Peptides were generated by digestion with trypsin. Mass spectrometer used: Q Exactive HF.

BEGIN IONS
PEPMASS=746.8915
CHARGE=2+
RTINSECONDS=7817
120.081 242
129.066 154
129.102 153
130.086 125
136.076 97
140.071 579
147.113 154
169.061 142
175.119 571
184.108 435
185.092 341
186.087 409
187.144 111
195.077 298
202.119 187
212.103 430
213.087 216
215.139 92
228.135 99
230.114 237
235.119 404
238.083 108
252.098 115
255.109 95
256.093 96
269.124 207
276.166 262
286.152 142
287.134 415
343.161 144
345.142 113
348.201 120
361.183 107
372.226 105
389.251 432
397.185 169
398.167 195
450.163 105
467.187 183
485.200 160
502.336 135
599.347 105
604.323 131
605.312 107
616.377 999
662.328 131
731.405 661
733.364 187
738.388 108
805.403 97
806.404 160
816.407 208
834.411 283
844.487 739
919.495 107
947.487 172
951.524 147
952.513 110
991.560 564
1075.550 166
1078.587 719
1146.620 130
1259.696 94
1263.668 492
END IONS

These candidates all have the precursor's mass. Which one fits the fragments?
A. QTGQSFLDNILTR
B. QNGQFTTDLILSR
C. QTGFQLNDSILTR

QTGQSFLDNILTR, listed as A.

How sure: 99%
Peak labels: y5 (616.377); y7 (844.487); y9 (1078.587); y6 (731.405); y1 (175.119); y8 (991.560); y11 (1263.668); y3 (389.251); b2-H2O (212.103); b3 (287.134); int GQ (186.087); y2 (276.166); F immonium (120.081); b2 (230.114); b2-NH3 (213.087); b3-H2O (269.124); b4-NH3 (398.167); a2 (202.119); b4-H2O (397.185); b5-NH3 (485.200); int LDN (343.161); y4 (502.336); int LT-CO (187.144); y3-NH3 (372.226); y5-NH3 (599.347); int NI (228.135); int LT (215.139)
Further peaks fit a co-eluting peptide: RGDYLGATIQVIPHITNEIK [z=3] - y1 (147.113); b6 (662.328); b7 (733.364); b8 (834.411); b9 (947.487); y8 (951.524); b10 (1075.550)